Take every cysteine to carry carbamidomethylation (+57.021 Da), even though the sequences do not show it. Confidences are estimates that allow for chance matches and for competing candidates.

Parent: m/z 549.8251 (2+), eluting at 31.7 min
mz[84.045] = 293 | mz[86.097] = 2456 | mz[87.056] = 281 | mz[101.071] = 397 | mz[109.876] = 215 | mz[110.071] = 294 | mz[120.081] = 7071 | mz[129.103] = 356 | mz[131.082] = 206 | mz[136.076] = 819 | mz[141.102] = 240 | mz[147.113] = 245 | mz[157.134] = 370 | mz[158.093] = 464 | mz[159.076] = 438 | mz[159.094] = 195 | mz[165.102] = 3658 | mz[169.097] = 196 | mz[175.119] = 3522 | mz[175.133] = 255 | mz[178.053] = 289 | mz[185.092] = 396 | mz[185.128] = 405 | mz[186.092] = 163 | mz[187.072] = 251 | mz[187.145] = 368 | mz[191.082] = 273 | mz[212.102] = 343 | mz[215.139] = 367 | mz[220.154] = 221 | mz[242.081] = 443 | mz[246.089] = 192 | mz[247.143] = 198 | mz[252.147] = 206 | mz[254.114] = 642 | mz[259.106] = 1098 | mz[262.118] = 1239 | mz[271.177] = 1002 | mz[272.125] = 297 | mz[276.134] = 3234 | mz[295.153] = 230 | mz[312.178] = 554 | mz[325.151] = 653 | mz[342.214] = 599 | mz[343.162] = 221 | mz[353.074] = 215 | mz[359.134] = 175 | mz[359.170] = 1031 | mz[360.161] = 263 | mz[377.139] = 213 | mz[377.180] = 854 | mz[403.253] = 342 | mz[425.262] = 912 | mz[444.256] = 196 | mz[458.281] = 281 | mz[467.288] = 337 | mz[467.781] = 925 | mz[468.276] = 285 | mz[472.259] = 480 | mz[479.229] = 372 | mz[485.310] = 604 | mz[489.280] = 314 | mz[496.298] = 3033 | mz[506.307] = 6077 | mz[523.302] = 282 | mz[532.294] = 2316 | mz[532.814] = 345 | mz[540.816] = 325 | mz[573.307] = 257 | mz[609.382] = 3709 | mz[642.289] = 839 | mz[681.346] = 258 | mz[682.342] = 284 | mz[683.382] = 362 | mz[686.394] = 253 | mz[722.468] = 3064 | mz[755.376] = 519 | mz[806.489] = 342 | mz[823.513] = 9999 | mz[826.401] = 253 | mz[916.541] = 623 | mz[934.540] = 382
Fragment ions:
ion	m/z
y1 +R	175.119
y2 +H	312.178
y3 +L	425.262
y4 +A	496.298
y5 +L	609.382
y6 +L	722.468
y7 +T	823.513
b2 +FQ	276.134
b3 +T	377.180
y1-17	158.093
y2-17	295.153
y7-17	806.489
y7-18^2	403.253
y8-17	934.540
y8-18^2	467.288
y8-17^2	467.781
b2-17	259.106
b3-18	359.170
b4-18	472.259
precursor-18^2	540.816
int. LA-28	157.134
int. LA	185.128
int. TL-28	187.145
int. TL	215.139
immonium Q-17	84.045
immonium L/I	86.097
immonium Q	101.071
immonium H	110.071
immonium F	120.081
Best hit: FQTLLALHR 99%
Modifications: none
Calculated monoisotopic mass: 1097.6346 Da
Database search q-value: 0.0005
Order taken from the database: F1-Q2

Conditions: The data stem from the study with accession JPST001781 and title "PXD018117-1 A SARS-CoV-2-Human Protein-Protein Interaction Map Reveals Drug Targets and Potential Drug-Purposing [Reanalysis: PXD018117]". Enzyme used for proteolysis: trypsin. Instrument | Q Exactive Plus.